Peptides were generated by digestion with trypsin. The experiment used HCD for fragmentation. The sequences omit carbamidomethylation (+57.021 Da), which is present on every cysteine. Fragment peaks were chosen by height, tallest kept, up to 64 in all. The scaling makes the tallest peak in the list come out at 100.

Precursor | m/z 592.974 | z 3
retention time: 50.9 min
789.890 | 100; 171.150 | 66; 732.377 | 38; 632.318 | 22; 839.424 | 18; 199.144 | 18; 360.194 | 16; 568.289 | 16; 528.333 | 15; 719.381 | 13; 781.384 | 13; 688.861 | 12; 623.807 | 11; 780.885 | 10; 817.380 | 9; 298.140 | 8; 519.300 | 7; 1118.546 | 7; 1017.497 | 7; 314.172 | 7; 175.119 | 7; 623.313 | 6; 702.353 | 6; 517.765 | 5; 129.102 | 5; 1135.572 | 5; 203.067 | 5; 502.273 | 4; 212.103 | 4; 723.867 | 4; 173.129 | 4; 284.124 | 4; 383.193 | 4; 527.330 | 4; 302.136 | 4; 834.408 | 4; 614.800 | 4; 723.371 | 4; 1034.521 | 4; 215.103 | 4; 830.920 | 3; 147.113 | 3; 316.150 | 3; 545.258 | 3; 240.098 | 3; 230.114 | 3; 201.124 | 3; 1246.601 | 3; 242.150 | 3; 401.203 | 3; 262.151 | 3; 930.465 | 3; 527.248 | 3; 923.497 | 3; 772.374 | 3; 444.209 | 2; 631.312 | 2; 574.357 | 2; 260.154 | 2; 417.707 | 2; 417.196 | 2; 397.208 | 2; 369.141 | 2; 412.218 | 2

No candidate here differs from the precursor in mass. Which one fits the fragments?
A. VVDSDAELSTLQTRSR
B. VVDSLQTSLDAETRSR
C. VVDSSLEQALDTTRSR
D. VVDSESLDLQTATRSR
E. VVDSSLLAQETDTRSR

VVDSLQTSLDAETRSR, candidate B.

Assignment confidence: very strong
Assignments:
175.119 y(1)
262.151 y(2)
519.300 y(4)
260.154 y(4)++
719.381 y(6)
360.194 y(6)++
834.408 y(7)
417.707 y(7)++
1034.521 y(9)
517.765 y(9)++
1135.572 y(10)
568.289 y(10)++
632.318 y(11)++
688.861 y(12)++
732.377 y(13)++
789.890 y(14)++
839.424 y(15)++
199.144 b(2)
314.172 b(3)
401.203 b(4)
502.273 y(4)-NH3
631.312 y(5)-NH3
702.353 y(6)-NH3
817.380 y(7)-NH3
930.465 y(8)-NH3
1017.497 y(9)-NH3
1118.546 y(10)-NH3
1246.601 y(11)-NH3
623.313 y(11)-H2O++
623.807 y(11)-NH3++
723.371 y(13)-H2O++
723.867 y(13)-NH3++
780.885 y(14)-H2O++
781.384 y(14)-NH3++
383.193 b(4)-H2O
171.150 a(2)
173.129 internal-SL-CO
201.124 internal-SL
203.067 internal-DS
212.103 internal-QT-H2O
215.103 internal-VD
230.114 internal-QT
242.150 internal-LQ
284.124 internal-VDS-H2O
298.140 internal-DSL-H2O
302.136 internal-VDS
316.150 internal-DSL
417.196 internal-TSLD
444.209 internal-DSLQ